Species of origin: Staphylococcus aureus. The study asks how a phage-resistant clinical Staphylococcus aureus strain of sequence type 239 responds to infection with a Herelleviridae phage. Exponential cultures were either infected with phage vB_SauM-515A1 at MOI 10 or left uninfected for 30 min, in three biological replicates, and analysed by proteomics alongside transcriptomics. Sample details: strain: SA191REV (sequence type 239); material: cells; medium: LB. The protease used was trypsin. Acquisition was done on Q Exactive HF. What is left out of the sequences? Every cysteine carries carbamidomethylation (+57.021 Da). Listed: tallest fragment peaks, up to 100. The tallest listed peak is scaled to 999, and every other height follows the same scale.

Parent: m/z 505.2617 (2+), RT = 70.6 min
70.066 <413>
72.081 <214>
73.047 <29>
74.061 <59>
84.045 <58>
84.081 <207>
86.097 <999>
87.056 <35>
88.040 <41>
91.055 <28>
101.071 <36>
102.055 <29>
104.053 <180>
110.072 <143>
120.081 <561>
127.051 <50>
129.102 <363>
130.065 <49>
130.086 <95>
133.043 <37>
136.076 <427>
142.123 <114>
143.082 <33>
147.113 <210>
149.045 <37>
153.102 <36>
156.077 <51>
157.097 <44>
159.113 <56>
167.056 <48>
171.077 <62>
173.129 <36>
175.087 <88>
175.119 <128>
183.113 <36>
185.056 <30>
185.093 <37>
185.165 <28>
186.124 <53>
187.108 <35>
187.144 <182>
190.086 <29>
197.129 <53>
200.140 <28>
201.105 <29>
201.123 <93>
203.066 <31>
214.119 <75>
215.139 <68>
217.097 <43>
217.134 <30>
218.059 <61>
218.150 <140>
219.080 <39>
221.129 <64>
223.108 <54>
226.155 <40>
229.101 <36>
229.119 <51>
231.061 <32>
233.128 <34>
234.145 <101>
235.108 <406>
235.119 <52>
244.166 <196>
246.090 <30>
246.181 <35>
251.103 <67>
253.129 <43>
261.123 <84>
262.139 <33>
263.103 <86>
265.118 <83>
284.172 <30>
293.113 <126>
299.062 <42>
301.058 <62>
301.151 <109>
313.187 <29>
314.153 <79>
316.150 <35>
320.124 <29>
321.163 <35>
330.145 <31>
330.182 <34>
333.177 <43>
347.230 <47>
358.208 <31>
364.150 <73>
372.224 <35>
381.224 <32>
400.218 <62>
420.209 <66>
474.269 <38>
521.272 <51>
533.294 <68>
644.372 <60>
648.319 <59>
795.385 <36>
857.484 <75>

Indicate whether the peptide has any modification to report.
No reportable modification.

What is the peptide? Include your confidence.
ITFDLSDAK (almost certain, 99%)

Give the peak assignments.
74.061 T immonium, 84.081 K-NH3 immonium, 86.097 L/I immonium, 88.040 D immonium, 120.081 F immonium, 129.102 y1-H2O, 130.086 y1-NH3, 147.113 y1, 187.144 a2, 197.129 b2-H2O, 200.140 y2-H2O, 201.123 y2-NH3, 215.139 b2, 218.150 y2, 316.150 y3-NH3, 333.177 y3, 364.150 int(TFD), 420.209 y4, 533.294 y5, 648.319 y6, 795.385 y7

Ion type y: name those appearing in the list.
y1, y2, y3, y4, y5, y6 and y7.

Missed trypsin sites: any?
It has none.

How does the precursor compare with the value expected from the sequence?
That is an error of -3.9 ppm, since the calculated m/z is 505.2637.